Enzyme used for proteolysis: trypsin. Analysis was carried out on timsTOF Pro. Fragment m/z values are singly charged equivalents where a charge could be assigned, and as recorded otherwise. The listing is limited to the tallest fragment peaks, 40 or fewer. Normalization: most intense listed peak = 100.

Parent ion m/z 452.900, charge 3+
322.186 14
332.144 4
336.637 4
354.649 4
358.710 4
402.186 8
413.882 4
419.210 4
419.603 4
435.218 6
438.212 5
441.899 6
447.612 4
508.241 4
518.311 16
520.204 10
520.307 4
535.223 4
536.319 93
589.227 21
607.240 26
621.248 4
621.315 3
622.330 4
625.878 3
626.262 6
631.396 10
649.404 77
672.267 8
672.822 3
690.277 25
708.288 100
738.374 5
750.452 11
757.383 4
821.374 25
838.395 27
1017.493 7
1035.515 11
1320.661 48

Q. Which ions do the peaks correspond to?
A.
y2+ +FR 322.186
y3+ +K[hydroxyisobutyryl] 536.319
y4+ +L 649.404
y5+ +T 750.452
b4+ 520.204
b5+ +S 607.240
b6+ +T 708.288
b6++ 354.649
b7+ +L 821.374
b8+ +K[hydroxyisobutyryl] 1035.515
y3-H2O+ 518.311
y4-H2O+ 631.396
b5-H2O+ 589.227
b6-H2O+ 690.277
b7-H2O++ 402.186
b8-H2O+ 1017.493

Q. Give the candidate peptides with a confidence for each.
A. {"KM[Oxidation]EDSTLK[hydroxyisobutyryl]FR": "probable"}